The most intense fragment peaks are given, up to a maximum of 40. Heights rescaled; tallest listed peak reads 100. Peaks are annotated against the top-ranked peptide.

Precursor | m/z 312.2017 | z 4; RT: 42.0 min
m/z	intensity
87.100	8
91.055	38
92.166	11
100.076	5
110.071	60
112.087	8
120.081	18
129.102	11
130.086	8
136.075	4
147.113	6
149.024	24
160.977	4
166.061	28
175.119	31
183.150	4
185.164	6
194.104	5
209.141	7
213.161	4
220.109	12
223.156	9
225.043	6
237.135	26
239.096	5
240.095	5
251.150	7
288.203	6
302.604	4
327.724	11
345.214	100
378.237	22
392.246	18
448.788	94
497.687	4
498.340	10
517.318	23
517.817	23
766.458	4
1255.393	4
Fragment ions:
- y1 +R, 175.119
- y2 +L, 288.203
- y4 +PI, 498.340
- y5 2+ +R, 327.724
- y6 2+ +E, 392.246
- y7 2+ +I, 448.788
- y8 2+ +H, 517.318
- y8 3+, 345.214
- y9 3+ +V, 378.237
- b2 +LV, 213.161
- y6-NH3, 766.458
- a2, 185.164
- int. VH-CO, 209.141
- int. HI-CO, 223.156
- int. VH, 237.135
- int. HI, 251.150
- imm H, 110.071
- imm R-NH3, 112.087
- y8 2+ 13C, 517.817
Ranking:
* LVHIERPILR [almost certain]
Calculated monoisotopic mass: 1244.7717 Da; Precursor mass error: +4.8 ppm; Explained intensity: 69%; Bond coverage: 8 of 9; Observed mass: 1244.778 Da; Stretches of unproven order: P7-I8

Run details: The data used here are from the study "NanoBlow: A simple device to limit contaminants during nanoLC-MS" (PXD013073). Derived from Mus musculus. Sample details: material: brain tryptic digest; dose: 100 ng peptide injected. Digestion protease: trypsin. Fragmentation was carried out by HCD, with Q Exactive as the instrument.